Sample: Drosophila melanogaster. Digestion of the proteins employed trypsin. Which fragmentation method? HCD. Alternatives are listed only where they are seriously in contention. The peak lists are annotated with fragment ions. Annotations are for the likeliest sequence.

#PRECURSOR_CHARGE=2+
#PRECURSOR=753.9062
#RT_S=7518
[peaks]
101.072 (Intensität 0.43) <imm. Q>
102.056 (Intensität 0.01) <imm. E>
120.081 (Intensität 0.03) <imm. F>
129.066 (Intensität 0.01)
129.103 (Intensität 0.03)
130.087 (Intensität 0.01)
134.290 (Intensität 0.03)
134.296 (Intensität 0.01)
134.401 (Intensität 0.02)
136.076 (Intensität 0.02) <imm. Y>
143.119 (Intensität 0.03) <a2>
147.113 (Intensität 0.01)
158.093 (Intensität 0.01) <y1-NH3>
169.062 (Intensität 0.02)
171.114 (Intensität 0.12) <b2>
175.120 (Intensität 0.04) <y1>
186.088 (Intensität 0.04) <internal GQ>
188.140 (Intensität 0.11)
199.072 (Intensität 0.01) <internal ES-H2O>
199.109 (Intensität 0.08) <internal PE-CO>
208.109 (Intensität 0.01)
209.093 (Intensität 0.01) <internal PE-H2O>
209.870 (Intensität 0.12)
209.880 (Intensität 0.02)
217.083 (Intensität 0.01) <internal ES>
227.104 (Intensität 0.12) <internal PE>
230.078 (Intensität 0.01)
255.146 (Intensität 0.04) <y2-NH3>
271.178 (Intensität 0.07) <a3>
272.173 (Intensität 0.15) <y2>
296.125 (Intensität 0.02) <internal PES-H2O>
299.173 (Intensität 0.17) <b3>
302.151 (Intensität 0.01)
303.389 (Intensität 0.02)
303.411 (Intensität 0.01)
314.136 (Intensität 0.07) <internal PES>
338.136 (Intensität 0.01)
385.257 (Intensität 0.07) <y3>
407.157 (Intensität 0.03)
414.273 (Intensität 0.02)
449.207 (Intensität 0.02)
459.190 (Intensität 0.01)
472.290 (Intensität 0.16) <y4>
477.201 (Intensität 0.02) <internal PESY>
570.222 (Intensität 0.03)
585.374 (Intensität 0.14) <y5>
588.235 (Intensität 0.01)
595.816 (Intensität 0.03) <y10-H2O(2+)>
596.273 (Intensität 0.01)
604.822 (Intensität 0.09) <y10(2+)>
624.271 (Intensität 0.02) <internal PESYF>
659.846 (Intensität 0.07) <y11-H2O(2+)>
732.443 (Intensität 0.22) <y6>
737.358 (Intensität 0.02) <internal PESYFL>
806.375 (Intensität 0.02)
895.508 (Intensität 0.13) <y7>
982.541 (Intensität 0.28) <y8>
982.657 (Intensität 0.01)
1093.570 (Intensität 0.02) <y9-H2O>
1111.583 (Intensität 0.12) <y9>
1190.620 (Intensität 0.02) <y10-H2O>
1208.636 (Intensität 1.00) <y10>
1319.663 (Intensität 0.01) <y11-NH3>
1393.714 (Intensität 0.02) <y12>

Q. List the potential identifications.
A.
1. LGQPESYFLSLPR	0.99

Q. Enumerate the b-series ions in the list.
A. b2 and b3.

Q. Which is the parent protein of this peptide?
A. FI04487p (Kyat, Q8SXC2), residues 331 to 343.